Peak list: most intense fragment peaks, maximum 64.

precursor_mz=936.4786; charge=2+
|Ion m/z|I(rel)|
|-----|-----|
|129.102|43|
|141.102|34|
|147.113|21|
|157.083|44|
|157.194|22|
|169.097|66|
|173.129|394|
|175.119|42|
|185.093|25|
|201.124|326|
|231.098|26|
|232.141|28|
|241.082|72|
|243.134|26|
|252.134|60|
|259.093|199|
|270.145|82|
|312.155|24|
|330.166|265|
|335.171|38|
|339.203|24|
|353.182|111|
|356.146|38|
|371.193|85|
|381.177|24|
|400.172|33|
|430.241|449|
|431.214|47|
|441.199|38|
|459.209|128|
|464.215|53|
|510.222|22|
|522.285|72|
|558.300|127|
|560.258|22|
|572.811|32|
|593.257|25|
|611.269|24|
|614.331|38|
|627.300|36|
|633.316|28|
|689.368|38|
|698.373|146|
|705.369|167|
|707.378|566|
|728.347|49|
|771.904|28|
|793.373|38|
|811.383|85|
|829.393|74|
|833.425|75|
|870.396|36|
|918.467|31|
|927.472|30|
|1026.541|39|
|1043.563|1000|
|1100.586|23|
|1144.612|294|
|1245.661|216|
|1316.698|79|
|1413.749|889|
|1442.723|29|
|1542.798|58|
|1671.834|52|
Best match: SIEEPATTPLQFQPTGR, probability 99%
Formula: C82H130N22O28
Matched intensity: 90%
Cleavages seen: 13 of 16
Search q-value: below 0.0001
From protein: Dual 3',5'-cyclic-AMP and -GMP phosphodiesterase 11 (Pde11, Q9VJ79)
Organism: Drosophila melanogaster
Precursor neutral mass: 1870.943 Da
Residues whose order the peaks leave open: S1-I2, P9-L10, P14-T15
Fragment assignments: 141.102 int PA-28 | 169.097 int PA | 173.129 a2 | 175.119 y1 | 201.124 b2 | 231.098 int EE-28 | 232.141 y2 | 241.082 int EE-18 | 243.134 int IE | 252.134 int PAT-18 | 259.093 int EE | 270.145 int PAT | 312.155 b3-18 | 330.166 b3 | 339.203 int PLQ | 356.146 int EEP | 371.193 int PATT | 430.241 y4 | 431.214 a4 | 441.199 b4-18 | 459.209 b4 | 522.285 y9(2+) | 558.300 y5 | 572.811 y10(2+) | 614.331 y11-18(2+) | 627.300 b6 | 698.373 y13-18(2+) | 705.369 y6 | 707.378 y13(2+) | 728.347 b7 | 771.904 y14(2+) | 811.383 b8-18 | 829.393 b8 | 833.425 y7 | 927.472 precursor-18(2+) | 1026.541 y9-17 | 1043.563 y9 | 1144.612 y10 | 1245.661 y11 | 1316.698 y12 | 1413.749 y13 | 1442.723 b13 | 1542.798 y14 | 1671.834 y15

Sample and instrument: The material is from Drosophila melanogaster. Recorded for this sample: strain: S2R+; material: cells; genotype: control knockdown (lacZ dsRNA). Digestion protease: trypsin. Run on Q Exactive Plus, fragmented with HCD.